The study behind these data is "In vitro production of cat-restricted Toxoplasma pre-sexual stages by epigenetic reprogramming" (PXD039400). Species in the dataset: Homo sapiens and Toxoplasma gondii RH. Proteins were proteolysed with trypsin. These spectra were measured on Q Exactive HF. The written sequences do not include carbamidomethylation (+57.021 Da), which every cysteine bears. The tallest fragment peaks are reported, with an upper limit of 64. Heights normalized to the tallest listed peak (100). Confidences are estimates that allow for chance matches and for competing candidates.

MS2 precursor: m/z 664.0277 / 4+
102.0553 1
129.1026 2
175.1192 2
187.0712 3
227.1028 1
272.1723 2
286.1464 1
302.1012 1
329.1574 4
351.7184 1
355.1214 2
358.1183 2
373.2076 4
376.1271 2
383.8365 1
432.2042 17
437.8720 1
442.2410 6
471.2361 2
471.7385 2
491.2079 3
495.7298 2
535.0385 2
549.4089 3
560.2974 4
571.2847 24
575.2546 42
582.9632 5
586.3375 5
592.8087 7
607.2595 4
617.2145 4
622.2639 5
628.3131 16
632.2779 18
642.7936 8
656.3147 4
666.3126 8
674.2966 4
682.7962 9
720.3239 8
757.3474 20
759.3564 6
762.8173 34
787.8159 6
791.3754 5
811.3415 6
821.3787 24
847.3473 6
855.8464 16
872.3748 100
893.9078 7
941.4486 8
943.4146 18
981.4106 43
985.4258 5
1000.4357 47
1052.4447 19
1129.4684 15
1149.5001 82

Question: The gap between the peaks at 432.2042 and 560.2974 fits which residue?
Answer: Peak-to-peak difference 128.0932; matches lysine (K), residue mass 128.0950.

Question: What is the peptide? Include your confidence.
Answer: RGDIEGEDAGECTNPACTCKPCR [99%]

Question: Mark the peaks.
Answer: 175.12: y1 | 432.20: y3 | 560.30: y4 | 720.32: y5 | 821.38: y6 | 981.41: y7 | 491.21: y7 2+ | 1052.44: y8 | 1149.50: y9 | 575.25: y9 2+ | 383.84: y9 3+ | 632.28: y10 2+ | 682.80: y11 2+ | 762.82: y12 2+ | 855.85: y14 2+ | 329.16: b3 | 442.24: b4 | 571.28: b5 | 286.15: b5 2+ | 628.31: b6 | 757.35: b7 | 872.37: b8 | 943.41: b9 | 1000.44: b10 | 1129.47: b11 | 187.07: int EG | 302.10: int GED | 358.12: int CTN-H2O | 376.13: int CTN | 102.06: Imm-E

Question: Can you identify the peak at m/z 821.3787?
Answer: The peak at m/z 821.3787 comes from y6, that is, the last 6 residues (TCKPCR), charge 1+.

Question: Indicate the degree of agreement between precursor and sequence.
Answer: +1.2 ppm, based on a calculated m/z of 664.0269.